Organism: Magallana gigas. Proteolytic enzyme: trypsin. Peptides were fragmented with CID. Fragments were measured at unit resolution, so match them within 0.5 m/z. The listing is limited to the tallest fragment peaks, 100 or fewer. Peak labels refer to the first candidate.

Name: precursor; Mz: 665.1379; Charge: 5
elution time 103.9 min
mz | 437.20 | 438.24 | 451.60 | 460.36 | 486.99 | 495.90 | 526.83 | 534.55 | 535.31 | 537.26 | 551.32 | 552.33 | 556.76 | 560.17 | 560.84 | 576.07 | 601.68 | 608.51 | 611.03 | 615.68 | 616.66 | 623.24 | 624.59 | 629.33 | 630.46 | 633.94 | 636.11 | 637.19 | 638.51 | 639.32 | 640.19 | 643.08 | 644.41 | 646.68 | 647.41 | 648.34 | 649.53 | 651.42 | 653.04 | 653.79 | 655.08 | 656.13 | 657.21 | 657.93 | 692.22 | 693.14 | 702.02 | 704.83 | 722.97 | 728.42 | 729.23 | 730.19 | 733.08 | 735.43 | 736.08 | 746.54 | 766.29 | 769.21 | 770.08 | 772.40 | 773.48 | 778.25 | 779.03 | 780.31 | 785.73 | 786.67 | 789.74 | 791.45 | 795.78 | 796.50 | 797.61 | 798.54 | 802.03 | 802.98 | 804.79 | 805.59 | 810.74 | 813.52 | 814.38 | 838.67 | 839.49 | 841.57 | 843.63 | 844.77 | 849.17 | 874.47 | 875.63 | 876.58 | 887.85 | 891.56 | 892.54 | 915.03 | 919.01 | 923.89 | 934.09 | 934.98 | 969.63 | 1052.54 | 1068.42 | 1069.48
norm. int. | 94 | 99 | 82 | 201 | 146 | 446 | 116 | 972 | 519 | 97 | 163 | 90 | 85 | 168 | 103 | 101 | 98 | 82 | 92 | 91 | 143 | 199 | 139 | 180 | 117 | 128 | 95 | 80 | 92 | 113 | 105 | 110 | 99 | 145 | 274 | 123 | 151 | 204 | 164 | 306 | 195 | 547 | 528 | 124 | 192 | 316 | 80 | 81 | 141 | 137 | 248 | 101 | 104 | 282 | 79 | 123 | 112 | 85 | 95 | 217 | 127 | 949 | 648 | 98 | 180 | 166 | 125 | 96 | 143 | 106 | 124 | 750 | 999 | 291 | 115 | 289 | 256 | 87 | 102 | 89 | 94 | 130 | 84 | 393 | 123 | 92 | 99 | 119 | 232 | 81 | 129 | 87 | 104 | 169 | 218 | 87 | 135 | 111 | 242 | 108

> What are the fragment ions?
y12++ = 693.14 | y20+++ = 778.25 | y21+++ = 802.03 | y22+++ = 844.77 | b4 = 437.20 | b7 = 791.45 | b9++ = 495.90 | b15++ = 876.58 | b16++ = 934.09 | b17++ = 969.63

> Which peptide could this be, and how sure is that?
DHPSPQEQAEEVKEFDAAYKLPIEKPVIN (high)

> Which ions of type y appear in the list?
y12, y20, y21 and y22.

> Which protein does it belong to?
Mitochondrial pyruvate carrier (A0A8W8JL13), residues 82 to 110.